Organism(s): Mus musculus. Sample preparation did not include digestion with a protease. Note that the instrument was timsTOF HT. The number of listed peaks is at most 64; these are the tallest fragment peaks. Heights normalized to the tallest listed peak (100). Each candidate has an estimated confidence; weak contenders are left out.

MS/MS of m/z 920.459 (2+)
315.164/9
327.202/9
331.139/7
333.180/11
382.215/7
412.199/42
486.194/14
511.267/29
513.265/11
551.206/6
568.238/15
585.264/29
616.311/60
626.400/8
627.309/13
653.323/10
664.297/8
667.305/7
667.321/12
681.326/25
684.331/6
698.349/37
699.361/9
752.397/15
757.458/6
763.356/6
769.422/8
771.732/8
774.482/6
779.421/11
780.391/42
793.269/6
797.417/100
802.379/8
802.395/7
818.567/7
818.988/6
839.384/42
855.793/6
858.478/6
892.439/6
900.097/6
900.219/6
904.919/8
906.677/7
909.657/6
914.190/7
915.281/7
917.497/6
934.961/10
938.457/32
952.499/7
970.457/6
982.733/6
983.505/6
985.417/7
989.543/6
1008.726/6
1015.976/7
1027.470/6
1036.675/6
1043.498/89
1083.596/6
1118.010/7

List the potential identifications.
IVNGENAVPGSWPWQVS
Conf.: firm, 99%

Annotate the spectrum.
y3 333.180, y5 616.311, y6 802.395, y9 1043.498, b3 327.202, b5 513.265, b6 627.309, b7 698.349, b8 797.417, y3-H2O 315.164, b7-NH3 681.326, b8-NH3 780.391, a8 769.422, internal GSW 331.139, internal PWQ 412.199, internal PWQV 511.267

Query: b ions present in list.
b3, b5, b6, b7 and b8.

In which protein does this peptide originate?
Chymopasin (Ctrl, Q9ER05), residues 34 to 50.